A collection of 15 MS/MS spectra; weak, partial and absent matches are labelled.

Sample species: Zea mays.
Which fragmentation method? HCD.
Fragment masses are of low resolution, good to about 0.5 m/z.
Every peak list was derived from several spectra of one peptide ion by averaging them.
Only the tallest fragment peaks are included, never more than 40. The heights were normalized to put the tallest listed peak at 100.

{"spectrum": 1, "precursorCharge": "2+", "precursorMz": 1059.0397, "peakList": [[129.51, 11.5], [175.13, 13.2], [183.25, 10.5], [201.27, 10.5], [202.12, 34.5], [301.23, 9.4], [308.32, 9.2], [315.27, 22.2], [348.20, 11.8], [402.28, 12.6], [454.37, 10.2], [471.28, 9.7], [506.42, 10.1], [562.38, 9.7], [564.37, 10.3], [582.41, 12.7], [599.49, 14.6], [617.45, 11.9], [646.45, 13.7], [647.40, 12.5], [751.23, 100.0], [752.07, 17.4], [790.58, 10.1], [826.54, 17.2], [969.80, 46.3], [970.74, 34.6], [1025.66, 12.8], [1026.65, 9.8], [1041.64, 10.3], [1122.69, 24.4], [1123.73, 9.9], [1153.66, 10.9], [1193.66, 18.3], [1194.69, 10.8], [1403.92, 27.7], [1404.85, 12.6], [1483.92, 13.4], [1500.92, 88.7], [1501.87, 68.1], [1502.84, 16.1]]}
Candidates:
#1 SNLSSQPPLASSSADLTINSK: 0.99
Formula: C88H149N25O35; Order taken from the database: S1-N2, S5-Q6, P8-L9, S11-A14, D15-L16, T17-I18, N19-K21
Fragment ions:
202.12	b2
315.27	b3
348.20	y3
402.28	b4
471.28	b5-H2O
562.38	y5
599.49	b6-H2O
617.45	b6
751.23	y15^2
790.58	y7
1122.69	y11
1123.73	y11+i
1193.66	y12
1194.69	y12+i
1403.92	y14
1404.85	y14+i
1483.92	y15-NH3
1500.92	y15
1501.87	y15+i

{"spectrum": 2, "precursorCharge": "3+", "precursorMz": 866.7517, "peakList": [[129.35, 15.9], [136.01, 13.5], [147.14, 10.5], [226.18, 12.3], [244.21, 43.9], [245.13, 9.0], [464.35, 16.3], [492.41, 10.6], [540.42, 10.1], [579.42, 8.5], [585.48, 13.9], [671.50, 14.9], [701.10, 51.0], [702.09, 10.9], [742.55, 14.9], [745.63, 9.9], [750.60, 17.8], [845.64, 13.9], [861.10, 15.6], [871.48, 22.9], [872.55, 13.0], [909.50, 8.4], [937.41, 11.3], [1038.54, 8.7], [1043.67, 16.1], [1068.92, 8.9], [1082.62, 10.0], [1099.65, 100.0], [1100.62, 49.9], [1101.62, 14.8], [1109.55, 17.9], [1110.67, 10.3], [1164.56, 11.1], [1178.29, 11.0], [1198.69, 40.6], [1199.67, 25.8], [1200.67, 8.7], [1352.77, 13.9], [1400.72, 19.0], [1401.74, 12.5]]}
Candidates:
#1 RGINVMAEIDVPGHAESWGN[+0.9840]GYPK: 0.99
Formula: C114H172N32O36S; Order taken from the database: R1-V5, I9-D10, P12-G13, S17-G19, G21-Y22
Fragment ions:
136.01	imm Y
147.14	y1
226.18	y2-H2O
244.21	y2
464.35	y4
540.42	b5
579.42	y5
671.50	b6
701.10	y13^2
742.55	b7
745.63	b14^2
750.60	y14^2
845.64	b16^2
861.10	parent-H2O^3
871.48	b8
872.55	b8+i
909.50	y8
1038.54	y9
1082.62	b10-NH3
1099.65	b10
1100.62	b10+i
1109.55	y10
1110.67	y10+i
1178.29	b22^2
1198.69	b11
1199.67	b11+i
1352.77	b13
1400.72	y13
1401.74	y13+i

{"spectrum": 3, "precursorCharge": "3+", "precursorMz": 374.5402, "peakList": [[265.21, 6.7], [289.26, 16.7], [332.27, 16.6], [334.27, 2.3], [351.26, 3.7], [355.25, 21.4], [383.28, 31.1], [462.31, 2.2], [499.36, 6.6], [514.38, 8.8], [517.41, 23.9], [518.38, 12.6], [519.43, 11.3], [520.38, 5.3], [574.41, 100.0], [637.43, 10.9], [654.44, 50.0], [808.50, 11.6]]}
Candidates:
#1 TIVHPGEVNR: 0.90
Formula: C48H80N16O15; Order taken from the database: T1-V3, H4-P5, E7-V8, N9-R10
Fragment ions:
289.26	y2
499.36	y4-H2O
517.41	y4
574.41	y5
654.44	y6-NH3
808.50	y7

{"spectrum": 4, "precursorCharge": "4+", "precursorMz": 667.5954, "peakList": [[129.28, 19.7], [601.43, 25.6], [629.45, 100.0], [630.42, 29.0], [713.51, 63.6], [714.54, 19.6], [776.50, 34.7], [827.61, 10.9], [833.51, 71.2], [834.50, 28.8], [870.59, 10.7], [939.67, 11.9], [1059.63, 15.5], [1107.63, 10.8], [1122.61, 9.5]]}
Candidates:
#1 RLTEEFGPEWAM[+15.9949]QHIIPQVLEK: 0.80
#2 RLTEEFGPEW[+15.9949]AMQHIIPQVLEK: 0.10
Fragment ions (best match):
129.28	a1 or y1-H2O
601.43	a5
629.45	b5
630.42	b5+i
713.51	y6
714.54	y6+i
776.50	b6
833.51	b7
834.50	b7+i
939.67	y8
1059.63	b9

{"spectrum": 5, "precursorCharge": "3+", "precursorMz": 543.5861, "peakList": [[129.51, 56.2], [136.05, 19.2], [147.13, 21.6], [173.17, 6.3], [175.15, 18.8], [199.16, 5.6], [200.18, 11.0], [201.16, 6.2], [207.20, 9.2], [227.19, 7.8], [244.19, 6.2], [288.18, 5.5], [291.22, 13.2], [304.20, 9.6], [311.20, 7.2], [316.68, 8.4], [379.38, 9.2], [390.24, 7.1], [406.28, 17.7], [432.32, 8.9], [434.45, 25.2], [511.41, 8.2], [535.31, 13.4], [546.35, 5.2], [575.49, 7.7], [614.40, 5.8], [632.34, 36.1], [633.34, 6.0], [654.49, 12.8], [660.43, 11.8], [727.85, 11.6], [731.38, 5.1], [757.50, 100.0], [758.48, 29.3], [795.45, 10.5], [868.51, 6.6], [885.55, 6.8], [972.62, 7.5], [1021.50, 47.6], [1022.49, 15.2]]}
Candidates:
#1 SSFSAKPEYPEN[+0.9840]GSK: 0.99
Formula: C71H105N17O27; Order taken from the database: S4-A5, P7-E8, G13-S14
Fragment ions:
136.05	imm Y
147.13	y1
175.15	b2
291.22	y3
304.20	b3-H2O
316.68	y6^2
406.28	y4
511.41	y9^2
535.31	y5
575.49	y10^2
614.40	y6-H2O
632.34	y6
633.34	y6+i
654.49	y12^2
727.85	y13^2
795.45	y7
1021.50	y9
1022.49	y9+i

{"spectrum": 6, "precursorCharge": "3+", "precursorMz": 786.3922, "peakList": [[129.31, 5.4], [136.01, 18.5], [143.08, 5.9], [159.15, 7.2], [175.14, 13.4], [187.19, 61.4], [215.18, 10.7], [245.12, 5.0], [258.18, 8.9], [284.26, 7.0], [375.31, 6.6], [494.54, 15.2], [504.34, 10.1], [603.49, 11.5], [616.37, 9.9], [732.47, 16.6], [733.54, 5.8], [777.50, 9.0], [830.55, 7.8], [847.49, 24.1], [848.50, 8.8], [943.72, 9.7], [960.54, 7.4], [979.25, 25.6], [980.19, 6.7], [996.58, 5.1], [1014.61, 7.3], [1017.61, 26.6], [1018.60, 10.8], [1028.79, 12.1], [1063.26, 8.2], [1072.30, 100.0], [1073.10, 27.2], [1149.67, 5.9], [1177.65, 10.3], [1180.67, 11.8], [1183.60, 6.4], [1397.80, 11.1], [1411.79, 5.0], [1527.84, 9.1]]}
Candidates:
#1 TISVASRDPSYYGLDEVELSR: 0.99
Formula: C102H161N27O37; Order taken from the database: T1-I2, S6-D8, P9-S10, L19-S20
Fragment ions:
136.01	imm Y
175.14	y1
187.19	a2
215.18	b2
245.12	y2-NH3
284.26	b3-H2O
375.31	y3
504.34	y4
603.49	y5
732.47	y6
733.54	y6+i
830.55	b8
847.49	y7
848.50	y7+i
943.72	y16^2
960.54	y8
979.25	y17^2
996.58	b10-H2O
1014.61	b10
1017.61	y9
1018.60	y9+i
1028.79	y18^2
1063.26	y19-H2O^2
1072.30	y19^2
1149.67	a11
1177.65	b11
1180.67	y10
1397.80	b13
1527.84	y13

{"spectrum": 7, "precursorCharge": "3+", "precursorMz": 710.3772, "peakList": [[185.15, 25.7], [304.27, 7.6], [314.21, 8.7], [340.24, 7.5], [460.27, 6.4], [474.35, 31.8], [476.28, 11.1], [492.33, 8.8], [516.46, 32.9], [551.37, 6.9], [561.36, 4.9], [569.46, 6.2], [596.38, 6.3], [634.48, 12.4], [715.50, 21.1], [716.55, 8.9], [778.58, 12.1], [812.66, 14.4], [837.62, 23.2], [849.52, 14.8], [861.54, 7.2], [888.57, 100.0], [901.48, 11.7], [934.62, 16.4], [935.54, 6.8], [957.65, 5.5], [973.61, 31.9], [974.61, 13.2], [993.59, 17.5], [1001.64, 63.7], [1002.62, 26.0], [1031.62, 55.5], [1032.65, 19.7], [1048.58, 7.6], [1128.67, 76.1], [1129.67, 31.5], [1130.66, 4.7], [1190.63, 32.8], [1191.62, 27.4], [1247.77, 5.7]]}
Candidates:
#1 RTLYQPELPPC[+57.0215]LQGTTVR: 0.90
Formula: C93H153N27O28S; Order taken from the database: R1-E7, C11-G14, T15-R18
Fragment ions:
476.28	y4
492.33	b8-H2O^2
516.46	y9^2
634.48	a5
888.57	b7
934.62	y8
935.54	y8+i
973.61	a8
1001.64	b8
1002.62	b8+i
1031.62	y9
1032.65	y9+i
1128.67	y10
1129.67	y10+i

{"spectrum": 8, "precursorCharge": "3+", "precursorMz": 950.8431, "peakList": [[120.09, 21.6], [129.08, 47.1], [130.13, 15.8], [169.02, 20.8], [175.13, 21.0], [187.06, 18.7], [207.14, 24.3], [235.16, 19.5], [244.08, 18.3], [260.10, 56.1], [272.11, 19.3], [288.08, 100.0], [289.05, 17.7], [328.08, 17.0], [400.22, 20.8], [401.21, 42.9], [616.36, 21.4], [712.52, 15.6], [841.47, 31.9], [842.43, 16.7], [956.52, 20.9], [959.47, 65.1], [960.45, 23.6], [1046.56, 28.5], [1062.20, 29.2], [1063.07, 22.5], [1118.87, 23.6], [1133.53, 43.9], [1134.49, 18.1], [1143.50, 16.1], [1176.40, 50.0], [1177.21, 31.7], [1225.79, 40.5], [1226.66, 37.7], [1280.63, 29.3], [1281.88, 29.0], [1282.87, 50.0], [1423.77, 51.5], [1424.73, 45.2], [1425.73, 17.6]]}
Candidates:
#1 TWLVDINNETLKPLAWDGLAAEKPR: 0.99
Formula: C130H204N34O38; Order taken from the database: T1-W2, N7-K12, P13-D17, G18-E22
Fragment ions:
175.13	y1
260.10	a2
272.11	y2
288.08	b2
400.22	y3
401.21	b3
712.52	y13^2
841.47	y8
956.52	y9 or b8
1062.20	y19^2
1118.87	y20^2
1176.40	y21^2
1225.79	y22^2
1423.77	y13
1424.73	y13+i

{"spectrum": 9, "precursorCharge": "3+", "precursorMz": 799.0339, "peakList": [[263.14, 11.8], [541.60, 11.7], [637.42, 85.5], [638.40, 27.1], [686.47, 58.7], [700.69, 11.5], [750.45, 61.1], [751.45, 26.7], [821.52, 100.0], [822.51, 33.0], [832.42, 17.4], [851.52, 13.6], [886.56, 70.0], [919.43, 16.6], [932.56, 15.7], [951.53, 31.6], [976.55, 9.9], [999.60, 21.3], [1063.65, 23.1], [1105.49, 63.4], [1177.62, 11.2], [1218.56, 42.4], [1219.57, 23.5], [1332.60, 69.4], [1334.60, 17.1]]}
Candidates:
#1 SYWEEHSGELNLEAIM[+15.9949]LDSR: 0.90
Formula: C103H155N27O37S; Source protein: Phosphoethanolamine N-methyltransferase 1 (PEAMT1, A0A1D6NER6); Protein positions: 25-44; Order taken from the database: S1-H6, L12-E13, M16-R20
Fragment ions:
637.42	y5
638.40	y5+i
750.45	y6
751.45	y6+i
821.52	y7
822.51	y7+i
832.42	b6
919.43	b7
932.56	y8-H2O
976.55	b8
1063.65	y9
1105.49	b9
1177.62	y10
1218.56	b10
1219.57	b10+i
1332.60	b11

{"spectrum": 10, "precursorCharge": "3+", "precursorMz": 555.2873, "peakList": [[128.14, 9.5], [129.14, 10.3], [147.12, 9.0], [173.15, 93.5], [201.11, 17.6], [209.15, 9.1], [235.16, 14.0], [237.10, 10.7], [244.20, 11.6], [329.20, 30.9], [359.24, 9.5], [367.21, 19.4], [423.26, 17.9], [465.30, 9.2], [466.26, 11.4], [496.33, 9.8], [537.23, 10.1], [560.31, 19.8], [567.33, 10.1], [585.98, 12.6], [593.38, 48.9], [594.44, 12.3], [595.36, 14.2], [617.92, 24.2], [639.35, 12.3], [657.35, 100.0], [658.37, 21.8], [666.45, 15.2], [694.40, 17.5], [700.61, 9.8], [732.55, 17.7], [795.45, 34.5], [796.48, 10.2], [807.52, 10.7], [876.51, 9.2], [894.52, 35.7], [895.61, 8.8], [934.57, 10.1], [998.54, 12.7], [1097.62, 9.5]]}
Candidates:
#1 SITQHVEVIPHM[+15.9949]EK: 0.99
Formula: C72H118N20O23S; Order taken from the database: S1-I2, T3-Q4, M12-E13
Fragment ions:
129.14	y1-H2O
147.12	y1
173.15	a2
201.11	b2
329.20	y5^2
423.26	y3
560.31	y4
567.33	b5
617.92	y10^2
639.35	y5-H2O
657.35	y5
658.37	y5+i
666.45	b6
732.55	y12^2
795.45	b7
796.48	b7+i
876.51	b8-H2O
894.52	b8
895.61	b8+i
998.54	y8
1097.62	y9

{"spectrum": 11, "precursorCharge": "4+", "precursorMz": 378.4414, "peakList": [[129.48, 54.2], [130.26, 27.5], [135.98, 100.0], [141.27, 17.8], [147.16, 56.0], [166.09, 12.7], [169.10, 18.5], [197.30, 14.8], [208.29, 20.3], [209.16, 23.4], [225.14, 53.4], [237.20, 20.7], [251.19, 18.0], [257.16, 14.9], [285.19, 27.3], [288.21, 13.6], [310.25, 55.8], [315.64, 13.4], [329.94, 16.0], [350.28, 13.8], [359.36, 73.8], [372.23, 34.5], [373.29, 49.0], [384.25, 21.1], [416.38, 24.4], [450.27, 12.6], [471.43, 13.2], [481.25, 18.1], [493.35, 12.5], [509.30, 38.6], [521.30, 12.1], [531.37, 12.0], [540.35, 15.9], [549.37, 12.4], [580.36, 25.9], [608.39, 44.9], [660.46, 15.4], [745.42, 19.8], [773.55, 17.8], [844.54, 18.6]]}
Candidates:
#1 SHFHVHLLDDYK: 0.99
Formula: C70H99N19O19; Order taken from the database: S1-H2
Fragment ions:
135.98	imm Y
147.16	y1
225.14	b2
310.25	y2
372.23	b3
373.29	b6^2
481.25	a4
509.30	b4
540.35	y4
580.36	a5
608.39	b5
745.42	b6

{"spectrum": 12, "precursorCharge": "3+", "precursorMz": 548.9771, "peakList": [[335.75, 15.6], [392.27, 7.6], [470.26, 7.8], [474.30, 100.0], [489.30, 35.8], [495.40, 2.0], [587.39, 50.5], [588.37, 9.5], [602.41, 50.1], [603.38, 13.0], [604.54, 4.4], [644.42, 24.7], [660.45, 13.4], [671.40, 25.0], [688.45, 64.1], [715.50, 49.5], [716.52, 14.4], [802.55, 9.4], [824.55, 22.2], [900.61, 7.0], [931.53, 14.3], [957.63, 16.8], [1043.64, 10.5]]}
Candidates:
#1 RTTDITLEILNLDK: 0.90
Formula: C71H125N19O25; Order taken from the database: R1-D4, L7-E8, N11-K14
Fragment ions:
335.75	b6-H2O^2
392.27	b7-H2O^2
470.26	y8-H2O^2
474.30	b4
489.30	y4
587.39	b5
588.37	b5+i
602.41	y5
603.38	y5+i
660.45	a6
671.40	b6-NH3
688.45	b6
715.50	y6
716.52	y6+i
957.63	y8
1043.64	b9

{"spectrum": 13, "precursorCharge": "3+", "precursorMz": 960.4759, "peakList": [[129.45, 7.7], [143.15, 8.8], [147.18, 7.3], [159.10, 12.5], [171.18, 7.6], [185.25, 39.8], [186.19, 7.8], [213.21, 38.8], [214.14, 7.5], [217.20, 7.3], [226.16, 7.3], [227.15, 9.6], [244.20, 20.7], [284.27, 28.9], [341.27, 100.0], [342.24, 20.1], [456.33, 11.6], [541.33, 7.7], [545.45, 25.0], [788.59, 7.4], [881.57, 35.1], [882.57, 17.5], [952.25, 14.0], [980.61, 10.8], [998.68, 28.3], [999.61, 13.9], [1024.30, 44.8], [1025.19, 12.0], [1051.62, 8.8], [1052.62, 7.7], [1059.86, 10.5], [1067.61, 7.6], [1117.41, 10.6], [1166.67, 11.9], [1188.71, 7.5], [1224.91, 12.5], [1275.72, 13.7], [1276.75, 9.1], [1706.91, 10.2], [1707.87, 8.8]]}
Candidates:
#1 VIAFSEN[+0.9840]APEMLTTVSHAVPNVDDPPK: 0.98
Formula: C127H199N31O43S; Source protein: Phytochrome A (PHYA1, P19862); Protein positions: 97-123; Order taken from the database: V1-I2, S5-E6, P9-V15, P20-D23
Fragment ions:
147.18	y1
171.18	y3^2
185.25	a2
213.21	b2
226.16	y2-H2O
227.15	y2-NH3
244.20	y2
284.27	b3
341.27	y3
456.33	y4
881.57	y8
882.57	y8+i
980.61	y9
1024.30	y19^2
1051.62	y10
1059.86	y20^2
1117.41	y21^2
1188.71	y11
1224.91	y23^2
1275.72	y12
1276.75	y12+i

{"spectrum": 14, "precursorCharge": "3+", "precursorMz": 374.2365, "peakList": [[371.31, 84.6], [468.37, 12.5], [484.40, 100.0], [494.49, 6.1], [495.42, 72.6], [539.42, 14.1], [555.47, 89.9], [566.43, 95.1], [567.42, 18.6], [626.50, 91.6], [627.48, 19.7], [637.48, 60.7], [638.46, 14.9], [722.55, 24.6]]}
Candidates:
#1 RQPLAALVPR: 0.90
Formula: C50H89N17O12; Order taken from the database: R1-L4, V8-R10
Fragment ions:
371.31	y3
484.40	y4
495.42	b4
555.47	y5
566.43	b5
567.42	b5+i
626.50	y6
627.48	y6+i
637.48	b6
638.46	b6+i
722.55	y7-NH3 or a7

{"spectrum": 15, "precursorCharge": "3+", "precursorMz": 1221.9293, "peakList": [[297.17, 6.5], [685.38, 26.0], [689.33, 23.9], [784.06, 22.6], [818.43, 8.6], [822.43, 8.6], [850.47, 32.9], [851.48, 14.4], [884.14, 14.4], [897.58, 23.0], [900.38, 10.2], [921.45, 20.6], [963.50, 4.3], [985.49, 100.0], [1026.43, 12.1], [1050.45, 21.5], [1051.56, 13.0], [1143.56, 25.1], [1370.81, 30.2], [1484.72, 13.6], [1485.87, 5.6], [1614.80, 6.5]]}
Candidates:
#1 RPSVPTVIAETDDNANIAN[+0.9840]AEDPEGTPAQLTTAQR: 0.45
#2 RPSVPTVIAETDDNAN[+0.9840]IANAEDPEGTPAQLTTAQR: 0.20
#3 RPSVPTVIAETDDN[+0.9840]ANIANAEDPEGTPAQLTTAQR: 0.15
#4 another sequence or form: 0.20
Fragment ions (best match):
685.38	y13^2
689.33	y6
784.06	b15^2
822.43	a8
850.47	b8
851.48	b8+i
897.58	b17^2
900.38	y17^2
921.45	b9
985.49	y9
1026.43	b20^2
1050.45	b10
1051.56	b10+i
1143.56	y11
1484.72	y14
1485.87	y14+i